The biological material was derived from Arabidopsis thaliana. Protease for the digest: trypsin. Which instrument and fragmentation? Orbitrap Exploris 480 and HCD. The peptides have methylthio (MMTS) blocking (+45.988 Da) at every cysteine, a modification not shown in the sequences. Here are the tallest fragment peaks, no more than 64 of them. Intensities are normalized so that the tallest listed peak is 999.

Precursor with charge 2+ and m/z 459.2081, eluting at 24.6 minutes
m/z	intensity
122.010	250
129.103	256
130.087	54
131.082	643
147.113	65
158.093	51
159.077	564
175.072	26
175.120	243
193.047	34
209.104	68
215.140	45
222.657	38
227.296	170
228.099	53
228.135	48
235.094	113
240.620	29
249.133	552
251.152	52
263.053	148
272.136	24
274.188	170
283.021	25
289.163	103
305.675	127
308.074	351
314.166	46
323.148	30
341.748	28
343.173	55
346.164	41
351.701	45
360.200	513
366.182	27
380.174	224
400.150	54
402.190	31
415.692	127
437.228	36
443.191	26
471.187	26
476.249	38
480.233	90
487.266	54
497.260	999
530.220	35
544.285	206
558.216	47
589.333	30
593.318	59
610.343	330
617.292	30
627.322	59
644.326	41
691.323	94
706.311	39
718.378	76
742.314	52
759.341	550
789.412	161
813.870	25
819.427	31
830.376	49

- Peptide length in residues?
  The peptide has 8 residues.

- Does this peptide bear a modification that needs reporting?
  No reportable modification.

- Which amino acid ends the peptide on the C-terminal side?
  R, that is, arginine.

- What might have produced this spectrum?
  SACLHANR
Reliability: 0.99

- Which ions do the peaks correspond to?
  175.120 is y1, 289.163 is y2, 360.200 is y3, 497.260 is y4, 249.133 is y4^2+, 610.343 is y5, 305.675 is y5^2+, 759.341 is y6, 380.174 is y6^2+, 830.376 is y7, 415.692 is y7^2+, 159.077 is b2, 308.074 is b3, 558.216 is b5, 158.093 is y1-17, 272.136 is y2-17, 343.173 is y3-17, 480.233 is y4-17, 240.620 is y4-17^2+, 593.318 is y5-17, 742.314 is y6-17, 131.082 is a2, 530.220 is a5, 209.104 is internal HA, 251.152 is internal LH, 323.148 is internal HAN, 400.150 is internal CLH, 471.187 is internal ACLH

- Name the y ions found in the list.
  y1, y2, y3, y4, y5, y6 and y7.

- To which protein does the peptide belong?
  Sucrose-phosphate synthase 1 (SPS1, Q94BT0), residues 1000 to 1007 (shared; other genes: 1).